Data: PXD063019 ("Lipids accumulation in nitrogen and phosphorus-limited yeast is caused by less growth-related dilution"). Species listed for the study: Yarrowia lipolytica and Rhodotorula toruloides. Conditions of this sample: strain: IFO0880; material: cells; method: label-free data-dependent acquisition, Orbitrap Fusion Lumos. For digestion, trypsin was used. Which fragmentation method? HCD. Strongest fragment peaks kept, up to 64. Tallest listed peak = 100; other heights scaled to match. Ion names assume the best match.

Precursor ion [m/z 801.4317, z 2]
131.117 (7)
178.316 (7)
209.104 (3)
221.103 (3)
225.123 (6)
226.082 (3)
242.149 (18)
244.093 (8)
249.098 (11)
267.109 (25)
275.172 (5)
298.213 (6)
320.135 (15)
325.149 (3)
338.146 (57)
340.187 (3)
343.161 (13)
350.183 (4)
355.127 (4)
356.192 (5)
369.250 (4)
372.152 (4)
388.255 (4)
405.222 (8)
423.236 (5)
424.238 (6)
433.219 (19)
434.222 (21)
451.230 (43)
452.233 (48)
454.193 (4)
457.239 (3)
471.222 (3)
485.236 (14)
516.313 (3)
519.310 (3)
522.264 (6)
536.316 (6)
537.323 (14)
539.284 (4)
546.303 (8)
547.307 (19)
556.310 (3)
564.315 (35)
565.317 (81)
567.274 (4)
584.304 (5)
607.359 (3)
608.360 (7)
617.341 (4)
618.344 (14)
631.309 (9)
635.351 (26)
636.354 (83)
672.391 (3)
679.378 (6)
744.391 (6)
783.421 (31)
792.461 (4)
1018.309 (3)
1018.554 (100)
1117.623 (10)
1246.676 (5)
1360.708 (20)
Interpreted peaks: 225.12 -> b2-17 | 242.15 -> b2 | 275.17 -> y3 | 325.15 -> internal NEV-18 | 340.19 -> internal PEI | 343.16 -> internal NEV | 356.19 -> b3 | 372.15 -> internal QNE | 388.26 -> y4 | 457.24 -> a4 | 471.22 -> internal QNEV | 485.24 -> b4 | 516.31 -> y5 | 556.31 -> a5 | 567.27 -> b5-17 | 584.30 -> b5 | 631.31 -> internal PEIYQ | 679.38 -> y6 | 744.39 -> internal PEIYQI | 792.46 -> y7 | 1018.55 -> y9 | 1117.62 -> y10 | 1246.68 -> y11 | 1360.71 -> y12
Ranked matches:
1. LQNEVPEIYQIAGK: very high
PTMs: none; Theoretical neutral mass: 1600.8461 Da; Explained intensity: 28%; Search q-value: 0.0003; Stretches of unproven order: L1-Q2, P6-E7, A12-K14